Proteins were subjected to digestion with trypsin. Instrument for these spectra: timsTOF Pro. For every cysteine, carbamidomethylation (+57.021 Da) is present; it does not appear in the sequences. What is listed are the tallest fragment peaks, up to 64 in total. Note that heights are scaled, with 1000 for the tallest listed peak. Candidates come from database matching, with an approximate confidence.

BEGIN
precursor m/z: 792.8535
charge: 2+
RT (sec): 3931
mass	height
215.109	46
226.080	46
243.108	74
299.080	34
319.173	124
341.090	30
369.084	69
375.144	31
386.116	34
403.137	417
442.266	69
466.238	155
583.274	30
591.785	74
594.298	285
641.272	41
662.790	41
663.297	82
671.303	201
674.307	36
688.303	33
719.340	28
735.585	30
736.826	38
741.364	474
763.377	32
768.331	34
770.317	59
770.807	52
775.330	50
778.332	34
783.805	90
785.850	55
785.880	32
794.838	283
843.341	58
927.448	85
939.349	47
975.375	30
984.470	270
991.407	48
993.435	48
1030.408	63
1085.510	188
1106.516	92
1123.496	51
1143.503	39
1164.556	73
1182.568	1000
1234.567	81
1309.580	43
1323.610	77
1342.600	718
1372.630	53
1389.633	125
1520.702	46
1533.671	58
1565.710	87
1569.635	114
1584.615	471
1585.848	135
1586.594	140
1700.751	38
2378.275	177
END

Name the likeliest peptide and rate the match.
NQCPTGWFQFGSR
Confidence: 0.99

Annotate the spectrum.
[(1182.568, "y10"), (1342.600, "y11"), (741.364, "y6"), (403.137, "b3"), (594.298, "y5"), (984.470, "y8"), (1085.510, "y9"), (466.238, "y4"), (319.173, "y3"), (927.448, "y7"), (663.297, "y11-NH3++"), (243.108, "b2"), (591.785, "y10++"), (1164.556, "y10-H2O"), (991.407, "b8"), (226.080, "b2-NH3"), (662.790, "y11-H2O++"), (386.116, "b3-NH3"), (375.144, "a3"), (583.274, "y10-NH3++")]

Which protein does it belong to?
Ladderlectin (P81018, Oncorhynchus mykiss), residues 50 to 62; number of other genes with the same peptide: 12.

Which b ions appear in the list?
b2, b3 and b8.

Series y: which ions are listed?
y3, y4, y5, y6, y7, y8, y9, y10 and y11.

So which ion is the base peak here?
m/z 1182.568, ion y10, the last 10 residues (PTGWFQFGSR), charge 1+.